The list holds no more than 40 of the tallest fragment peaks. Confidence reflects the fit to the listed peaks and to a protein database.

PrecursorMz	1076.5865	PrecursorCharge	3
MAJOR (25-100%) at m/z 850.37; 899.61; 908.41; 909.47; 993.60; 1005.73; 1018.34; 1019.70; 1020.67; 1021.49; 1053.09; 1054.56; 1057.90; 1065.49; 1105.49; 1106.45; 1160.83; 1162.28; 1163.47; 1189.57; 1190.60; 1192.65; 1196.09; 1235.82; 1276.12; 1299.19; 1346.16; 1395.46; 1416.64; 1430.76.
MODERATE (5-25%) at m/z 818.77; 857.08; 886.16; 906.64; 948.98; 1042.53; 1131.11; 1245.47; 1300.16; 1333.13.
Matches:
- (+229.16)-GAVEGPPAPALPC(+125.05)PISPTLSPLPEAAAPPR (confidence 0.90)
Molecular formula: C144[13C]4H236N35[15N]O42S | Precursor mass error: +3.5 ppm | Intensity explained: 40% | Backbone bonds with an ion: 8 of 29 | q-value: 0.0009 | Source protein: Unconventional myosin-IXb (Myo9b, Q9QY06) | Species: Mus musculus | Observed mass: 3226.738 Da | Residues the ladder does not order: G1-P7, P9-L11, P12-S16, P17-T18, P21-A27, P28-R30
Ion assignments: b16^2+ 906.64 | b8 908.41 | b8 isotope 909.47 | b18^2+ 1005.73 | y10 1018.34 | b19-H2O^2+ 1053.09 | y11 1105.49 | y22^2+ 1160.83 | b11 1189.57 | b11 isotope 1190.60 | y23^2+ 1196.09 | y14 1416.64 | b27^2+ 1430.76

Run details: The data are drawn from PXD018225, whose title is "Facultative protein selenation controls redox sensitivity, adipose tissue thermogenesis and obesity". The sample originates from Mus musculus. Protein digestion was performed with trypsin. MS/MS on LTQ Orbitrap Velos, fragmentation by CID. Low-resolution MS/MS; allow 0.5 m/z on fragment masses.